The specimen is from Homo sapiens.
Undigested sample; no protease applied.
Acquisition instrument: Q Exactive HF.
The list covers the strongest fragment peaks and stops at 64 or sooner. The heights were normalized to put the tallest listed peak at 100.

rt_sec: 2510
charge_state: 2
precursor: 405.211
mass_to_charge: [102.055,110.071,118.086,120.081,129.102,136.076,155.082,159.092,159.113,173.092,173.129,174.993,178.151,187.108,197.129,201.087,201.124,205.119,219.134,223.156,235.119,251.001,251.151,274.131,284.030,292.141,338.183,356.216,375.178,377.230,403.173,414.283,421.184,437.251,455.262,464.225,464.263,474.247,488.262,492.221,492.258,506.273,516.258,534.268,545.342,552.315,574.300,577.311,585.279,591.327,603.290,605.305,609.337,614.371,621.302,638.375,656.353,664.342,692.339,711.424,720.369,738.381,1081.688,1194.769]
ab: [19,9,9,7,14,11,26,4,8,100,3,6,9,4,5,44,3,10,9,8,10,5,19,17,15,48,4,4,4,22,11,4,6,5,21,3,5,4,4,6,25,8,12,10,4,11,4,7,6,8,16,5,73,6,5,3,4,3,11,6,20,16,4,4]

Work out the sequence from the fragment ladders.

Charge 2+ and m/z 405.211 put the neutral mass of the precursor at 808.407 Da.

y series, C-terminal residue first, counted from water plus a proton (19.018):
y1 118.086: +99.068 = V
y2 205.119: +87.033 = S
y4 455.262: +250.143 = possibly H + L/I (order not shown)
y5 552.315: +97.053 = P
y6 609.337: +57.022 = G
y7 738.381: +129.044 = E
Gap from the last y ion to MH+: 71.03 = A

b-ion ladder, read starting at the N-terminus, from a single proton (1.007):
b2 201.087: +200.080 = possibly A + E, or C + P (order not shown)
b? 492.221: +291.134 = possibly Q + Y (order not shown)
b? 605.305: +113.084 = L/I
b? 692.339: +87.034 = S
From the last b ion up to MH+ less water: 99.07 = V

Between the cleavages of b 492.221 and y 455.262, by the precursor mass: 137.06 = H

The matched peptide is AEGPHLSV, calculated mass 808.408 Da. Telling L from I takes more than these masses.

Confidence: almost certain
Assigned peaks:
m/z 118.09: y1
m/z 205.12: y2
m/z 455.26: y4
m/z 552.32: y5
m/z 609.34: y6
m/z 738.38: y7
m/z 201.09: b2
m/z 492.22: b5
m/z 605.31: b6
m/z 692.34: b7
m/z 187.11: y2-H2O
m/z 437.25: y4-H2O
m/z 591.33: y6-H2O
m/z 720.37: y7-H2O
m/z 173.09: a2
m/z 464.23: a5
m/z 577.31: a6
m/z 664.34: a7
m/z 155.08: int GP
m/z 173.13: int LS-CO
m/z 201.12: int LS
m/z 223.16: int HL-CO
m/z 235.12: int PH
m/z 251.15: int HL
m/z 292.14: int GPH
m/z 338.18: int HLS
m/z 421.18: int EGPH
m/z 102.06: E immonium
m/z 110.07: H immonium